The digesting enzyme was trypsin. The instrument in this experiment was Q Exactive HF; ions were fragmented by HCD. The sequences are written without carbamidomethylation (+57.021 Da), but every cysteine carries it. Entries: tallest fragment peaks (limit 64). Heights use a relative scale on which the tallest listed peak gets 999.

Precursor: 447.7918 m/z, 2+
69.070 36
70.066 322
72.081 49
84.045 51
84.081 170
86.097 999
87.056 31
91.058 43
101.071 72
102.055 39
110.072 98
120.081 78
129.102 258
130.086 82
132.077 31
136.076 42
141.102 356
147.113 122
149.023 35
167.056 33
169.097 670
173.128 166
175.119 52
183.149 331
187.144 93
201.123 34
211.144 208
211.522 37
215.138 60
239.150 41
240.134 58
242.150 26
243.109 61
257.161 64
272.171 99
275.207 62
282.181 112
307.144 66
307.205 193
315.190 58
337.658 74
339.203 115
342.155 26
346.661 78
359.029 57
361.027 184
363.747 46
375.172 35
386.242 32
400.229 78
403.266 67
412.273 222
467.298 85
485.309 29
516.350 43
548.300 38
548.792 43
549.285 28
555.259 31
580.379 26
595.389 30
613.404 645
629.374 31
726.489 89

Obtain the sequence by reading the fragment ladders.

A neutral mass of 893.569 Da follows from the precursor at m/z 447.7918 with charge 2+.

Reading from the C-terminal end, the y series starts at water plus a proton (19.018):
y1 147.113: +128.095 = K
y2 275.207: +128.094 = K
y3 403.266: +128.059 = Q
y4 516.350: +113.084 = L/I
y5 613.404: +97.054 = P
y6 726.489: +113.085 = L/I
From the final y ion to the whole peptide (MH+): 168.09 = tentatively A + P, order unknown

Beginning at a proton (1.007), read the b ions from the N-terminus:
b2 169.097: +168.090 = tentatively A + P, order unknown
b3 282.181: +113.084 = L/I

The steps fix <gap 168.090>LPLQKK, where a mass stands for residues that they leave open. L is written for L/I.

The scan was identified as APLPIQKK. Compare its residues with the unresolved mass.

168.090 = AP (calculated 168.090)
The whole peptide comes to 893.570 Da, against 893.569 measured.

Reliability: confident
What each peak is: immonium L/I (86.097), b2 (169.097), y5 (613.404), a2 (141.102), int(PL-CO) (183.149), immonium P (70.066), y1-H2O (129.102), y7^2+ (412.273), int(PL) (211.144), y5^2+ (307.205), immonium K-NH3 (84.081), y1 (147.113), int(PIQ) (339.203), b3 (282.181), y6 (726.489), int(PIQK) (467.298), y1-NH3 (130.086), immonium Q (101.071), y3 (403.266), int(QK) (257.161), y2 (275.207), immonium Q-NH3 (84.045), y6^2+ (363.747), y4 (516.350), y3-NH3 (386.242), int(IQ) (242.150)